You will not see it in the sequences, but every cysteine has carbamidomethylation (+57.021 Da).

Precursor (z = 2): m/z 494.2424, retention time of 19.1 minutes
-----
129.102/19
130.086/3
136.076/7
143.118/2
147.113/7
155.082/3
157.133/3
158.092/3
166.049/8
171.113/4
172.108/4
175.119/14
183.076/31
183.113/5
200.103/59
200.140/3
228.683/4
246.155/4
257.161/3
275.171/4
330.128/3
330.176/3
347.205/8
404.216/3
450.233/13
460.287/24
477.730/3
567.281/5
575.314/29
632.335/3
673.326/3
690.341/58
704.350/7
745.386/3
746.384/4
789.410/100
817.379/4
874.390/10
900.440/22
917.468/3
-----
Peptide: LGSYYEGAK
Confidence in the match: fairly confident, 90%
Mods: none; Elemental formula: C45H66N10O15; Calculated monoisotopic mass: 986.4709 Da; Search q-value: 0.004; Measured neutral mass: 986.470 Da; Residues the ladder does not order: S3-Y4, G7-A8
Peak labels:
-----
129.102/19 [y1-H2O]
130.086/3 [y1-NH3]
136.076/7 [imm Y]
143.118/2 [a2]
147.113/7 [y1]
155.082/3 [?]
157.133/3 [?]
158.092/3 [?]
166.049/8 [?]
171.113/4 [b2]
172.108/4 [?]
175.119/14 [?]
183.076/31 [?]
183.113/5 [?]
200.103/59 [?]
200.140/3 [y2-H2O]
228.683/4 [?]
246.155/4 [?]
257.161/3 [y3-H2O]
275.171/4 [y3]
330.128/3 [?]
330.176/3 [?]
347.205/8 [?]
404.216/3 [y4]
450.233/13 [?]
460.287/24 [?]
477.730/3 [?]
567.281/5 [y5]
575.314/29 [?]
632.335/3 [?]
673.326/3 [?]
690.341/58 [?]
704.350/7 [?]
745.386/3 [?]
746.384/4 [?]
789.410/100 [?]
817.379/4 [y7]
874.390/10 [y8]
900.440/22 [?]
917.468/3 [?]
-----

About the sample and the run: Protein digestion was performed with trypsin. The instrument was Q Exactive HF, and the fragmentation method was HCD.